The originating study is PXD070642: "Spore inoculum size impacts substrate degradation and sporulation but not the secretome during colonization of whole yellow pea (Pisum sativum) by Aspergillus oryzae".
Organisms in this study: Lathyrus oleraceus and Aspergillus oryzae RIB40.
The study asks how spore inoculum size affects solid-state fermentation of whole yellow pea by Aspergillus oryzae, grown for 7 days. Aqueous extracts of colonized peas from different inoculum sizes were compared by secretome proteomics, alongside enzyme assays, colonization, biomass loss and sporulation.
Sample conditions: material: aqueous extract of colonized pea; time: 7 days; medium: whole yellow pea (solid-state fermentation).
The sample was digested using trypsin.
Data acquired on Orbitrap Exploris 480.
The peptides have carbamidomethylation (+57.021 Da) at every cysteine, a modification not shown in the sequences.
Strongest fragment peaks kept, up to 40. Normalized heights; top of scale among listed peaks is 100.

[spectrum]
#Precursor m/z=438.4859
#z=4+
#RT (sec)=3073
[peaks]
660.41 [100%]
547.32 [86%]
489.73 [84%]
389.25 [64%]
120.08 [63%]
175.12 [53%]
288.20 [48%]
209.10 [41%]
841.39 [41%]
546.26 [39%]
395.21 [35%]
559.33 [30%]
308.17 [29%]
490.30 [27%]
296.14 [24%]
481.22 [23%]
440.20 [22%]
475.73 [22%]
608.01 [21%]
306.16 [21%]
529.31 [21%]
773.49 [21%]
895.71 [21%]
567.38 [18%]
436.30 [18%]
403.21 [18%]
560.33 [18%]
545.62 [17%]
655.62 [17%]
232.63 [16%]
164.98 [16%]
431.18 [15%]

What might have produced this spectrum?
VAHSPSFDHLIGTTLR, 99%

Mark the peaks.
* 175.12 = y1
* 288.20 = y2
* 389.25 = y3
* 490.30 = y4
* 547.32 = y5
* 660.41 = y6
* 773.49 = y7
* 308.17 = b3
* 395.21 = b4
* 841.39 = b8
* 489.73 = b9++
* 546.26 = b10++
* 529.31 = y5-H2O
* 209.10 = int(AH)
* 296.14 = int(AHS)
* 120.08 = Imm-F

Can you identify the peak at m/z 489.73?
You are looking at b9++ at m/z 489.73, which corresponds to the first 9 residues (VAHSPSFDH), charge 2+.

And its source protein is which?
DNA, SC012 (AO090012000083, Q2UDQ1, Aspergillus oryzae), residues 447 to 462.

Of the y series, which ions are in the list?
y1, y2, y3, y4, y5, y6 and y7.

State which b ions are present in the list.
b3, b4, b8, b9 and b10.